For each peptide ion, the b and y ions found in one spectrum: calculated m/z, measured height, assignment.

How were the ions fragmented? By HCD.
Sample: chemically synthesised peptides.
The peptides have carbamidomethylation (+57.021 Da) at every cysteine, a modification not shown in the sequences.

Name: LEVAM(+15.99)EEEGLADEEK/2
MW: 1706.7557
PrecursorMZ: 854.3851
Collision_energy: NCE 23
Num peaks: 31
147.113 9 y1+
243.134 100 b2+
276.155 12 y2+
342.202 45 b3+
405.198 16 y3+
413.239 21 b4+
520.225 36 y4+
560.275 16 b5+
591.262 46 y5+
648.269 21 y11++
683.788 22 y12++
689.317 15 b6+
704.346 9 y6+
733.322 63 y13++
761.368 48 y7+
797.843 9 y14++
818.360 13 b7+
890.410 34 y8+
947.403 14 b8+
1004.424 6 b9+
1019.453 38 y9+
1117.508 13 b10+
1148.495 55 y10+
1188.545 7 b11+
1295.531 48 y11+
1303.572 7 b12+
1366.568 65 y12+
1432.615 4 b13+
1465.636 24 y13+
1561.657 3 b14+
1594.679 1 y14+

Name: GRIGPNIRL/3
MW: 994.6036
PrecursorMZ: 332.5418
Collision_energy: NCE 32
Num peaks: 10
132.102 8 y1+
214.130 51 b2+
288.203 45 y2+
327.214 14 b3+
384.235 100 b4+
401.287 41 y3+
481.288 4 b5+
515.330 33 y4+
595.331 15 b6+
612.383 4 y5+

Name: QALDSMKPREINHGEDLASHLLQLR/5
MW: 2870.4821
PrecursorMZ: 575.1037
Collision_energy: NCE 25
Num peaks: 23
175.119 7 y1+
200.103 29 b2+
265.176 3 y4++
288.203 5 y2+
313.187 11 b3+
313.191 11 y8+++
321.719 14 y5++
390.248 17 y6++
416.262 30 y3+
433.764 8 y7++
469.283 7 y8++
496.935 19 y13+++
507.593 5 b13+++
525.825 29 y9++
529.346 100 y4+
569.614 17 b15+++
583.338 31 y10++
635.335 7 b11++
642.430 54 y5+
647.859 23 y11++
676.370 64 y12++
692.356 16 b12++
700.043 17 y18+++

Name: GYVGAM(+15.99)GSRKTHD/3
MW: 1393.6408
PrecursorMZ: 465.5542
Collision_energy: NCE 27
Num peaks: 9
221.092 25 b2+
271.104 3 y2+
320.160 3 b3+
372.151 1 y3+
474.222 3 y8++
509.740 6 y9++
538.251 100 y10++
587.785 90 y11++
800.401 1 y7+

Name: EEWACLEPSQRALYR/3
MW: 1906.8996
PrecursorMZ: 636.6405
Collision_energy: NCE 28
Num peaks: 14
175.119 3 y1+
259.092 11 b2+
338.182 1 y2+
445.172 4 b3+
447.251 1 y7++
495.778 51 y8++
516.209 3 b4+
560.299 36 y9++
616.841 56 y10++
696.856 100 y11++
732.375 85 y12++
825.414 44 y13++
889.936 2 y14++
990.548 1 y8+

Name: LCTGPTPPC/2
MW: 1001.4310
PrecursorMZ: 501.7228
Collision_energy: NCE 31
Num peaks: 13
179.048 13 y1+
274.122 7 b2+
276.101 59 y2+
373.154 100 y3+
375.170 3 b3+
432.191 2 b4+
474.202 1 y4+
529.244 1 b5+
571.254 1 y5+
630.292 6 b6+
727.344 1 b7+
729.324 1 y7+
824.397 1 b8+

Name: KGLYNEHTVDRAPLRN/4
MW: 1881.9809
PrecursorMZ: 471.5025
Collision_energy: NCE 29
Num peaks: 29
133.061 2 y1+
186.124 1 b2+
250.153 2 y4++
288.661 1 b5++
289.162 1 y2+
299.208 1 b3+
363.722 13 y6++
393.551 17 y10+++
402.246 1 y3+
421.236 2 y7++
421.711 8 b7++
436.565 3 y11+++
438.558 2 b11+++
462.271 4 b4+
470.770 19 y8++
474.580 6 y12+++
499.299 7 y4+
521.294 64 y9++
528.934 33 y13+++
566.629 13 y14+++
570.336 4 y5+
576.314 2 b5+
579.283 4 b10++
585.636 100 y15+++
589.823 27 y10++
654.344 11 y11++
705.357 8 b6+
711.366 20 y12++
792.898 18 y13++

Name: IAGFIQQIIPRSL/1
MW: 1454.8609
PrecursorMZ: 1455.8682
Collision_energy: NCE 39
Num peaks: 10
185.128 35 b2+
242.150 100 b3+
389.218 99 b4+
472.288 45 y4+
502.302 22 b5+
585.372 14 y5+
630.361 20 b6+
698.456 10 y6+
758.420 31 b7+
1342.784 10 y12+

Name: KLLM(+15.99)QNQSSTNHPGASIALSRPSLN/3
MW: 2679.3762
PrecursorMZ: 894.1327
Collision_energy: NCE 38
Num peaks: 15
133.061 18 y1+
242.186 16 b2+
337.185 10 y6++
355.270 17 b3+
430.230 25 y4+
673.363 10 y6+
710.389 8 y14++
786.447 23 y7+
857.484 52 y8+
872.466 9 b7+
970.568 20 y9+
1057.600 20 y10+
1128.637 12 y11+
1185.659 33 y12+
1282.711 100 y13+

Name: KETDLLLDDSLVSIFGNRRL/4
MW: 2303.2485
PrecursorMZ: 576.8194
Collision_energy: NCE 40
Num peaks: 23
132.102 2 y1+
258.145 10 b2+
288.203 2 y2+
359.193 5 b3+
381.722 3 y6++
438.264 5 y7++
474.219 19 b4+
481.780 26 y8++
531.314 56 y9++
587.304 53 b5+
587.856 22 y10++
631.372 65 y11++
688.886 53 y12++
700.388 49 b6+
746.399 100 y13++
762.437 3 y6+
802.941 37 y14++
813.472 4 b7+
859.483 3 y15++
928.499 3 b8+
962.553 4 y8+
1043.526 1 b9+
1061.621 2 y9+

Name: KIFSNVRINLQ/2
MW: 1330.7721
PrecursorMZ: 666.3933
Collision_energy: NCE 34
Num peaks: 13
147.076 100 y1+
242.186 14 b2+
260.160 12 y2+
389.255 4 b3+
423.253 5 b7++
472.270 6 y8++
536.817 12 b9++
643.389 7 y5+
742.457 6 y6+
856.500 9 y7+
943.532 40 y8+
1090.600 84 y9+
1203.684 24 y10+

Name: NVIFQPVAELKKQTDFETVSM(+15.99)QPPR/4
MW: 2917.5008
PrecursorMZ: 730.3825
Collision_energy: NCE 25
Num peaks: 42
175.119 1 y1+
185.116 3 y3++
214.119 83 b2+
272.172 3 y2+
322.663 1 y5++
327.203 29 b3+
366.179 6 y6++
369.224 20 y3+
415.713 3 y7++
466.237 3 y8++
474.271 3 b4+
497.283 8 y4+
499.293 1 b13+++
530.758 1 y9++
602.330 2 b5+
604.292 1 y10++
620.340 1 b16+++
644.318 6 y5+
697.037 1 b18+++
730.060 4 b19+++
731.350 34 y6+
773.067 24 y20+++
815.753 9 y21+++
830.419 6 y7+
840.406 1 y14++
856.473 1 b15++
864.776 43 y22+++
902.470 100 y23+++
904.454 1 y15++
931.467 8 y8+
935.493 1 y24+++
960.996 1 y16++
994.528 1 b17++
1025.517 2 y17++
1045.052 1 b18++
1060.509 2 y9+
1061.036 2 y18++
1110.570 1 y19++
1111.615 1 b10+
1159.096 23 y20++
1207.578 2 y10+
1223.126 1 y21++

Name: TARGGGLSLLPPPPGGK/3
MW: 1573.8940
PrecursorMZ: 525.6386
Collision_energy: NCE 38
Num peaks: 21
131.081 1 y3++
147.113 8 y1+
173.092 1 b2+
204.134 3 y2+
228.134 4 y5++
261.156 5 y3+
276.661 18 y6++
325.187 30 y7++
329.193 3 b3+
350.690 3 b8++
358.208 35 y4+
407.233 1 b9++
455.261 100 y5+
500.258 5 b6+
552.314 71 y6+
613.342 9 b7+
649.367 84 y7+
700.374 58 b8+
762.451 3 y8+
813.458 62 b9+
926.542 12 b10+